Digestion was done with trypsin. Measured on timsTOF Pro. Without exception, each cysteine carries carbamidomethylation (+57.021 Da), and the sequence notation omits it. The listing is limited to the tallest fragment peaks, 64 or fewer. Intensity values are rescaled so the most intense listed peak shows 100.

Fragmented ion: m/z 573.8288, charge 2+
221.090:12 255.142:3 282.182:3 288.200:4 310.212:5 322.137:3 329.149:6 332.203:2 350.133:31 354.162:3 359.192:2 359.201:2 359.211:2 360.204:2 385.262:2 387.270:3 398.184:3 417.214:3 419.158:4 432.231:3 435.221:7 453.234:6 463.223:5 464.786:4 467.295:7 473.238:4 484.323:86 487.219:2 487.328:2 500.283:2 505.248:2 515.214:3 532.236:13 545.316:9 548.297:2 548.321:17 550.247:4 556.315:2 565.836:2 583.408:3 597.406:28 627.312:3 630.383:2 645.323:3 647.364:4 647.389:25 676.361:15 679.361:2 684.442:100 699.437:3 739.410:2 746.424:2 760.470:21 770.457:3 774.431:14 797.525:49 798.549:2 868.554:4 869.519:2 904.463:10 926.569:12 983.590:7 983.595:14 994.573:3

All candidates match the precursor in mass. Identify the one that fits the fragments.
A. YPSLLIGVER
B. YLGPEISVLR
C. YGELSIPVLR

C - YGELSIPVLR.

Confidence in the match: 0.99
Ion assignments: y6 = 684.442 | y4 = 484.323 | y7 = 797.525 | b3 = 350.133 | y5 = 597.406 | b5-H2O = 532.236 | y8 = 926.569 | b2 = 221.090 | y4-NH3 = 467.295 | y9 = 983.590 | a4 = 435.221 | internal IPV = 310.212 | b4 = 463.223 | y2 = 288.200 | b5 = 550.247 | b6-H2O = 645.323 | y3 = 387.270 | a3 = 322.137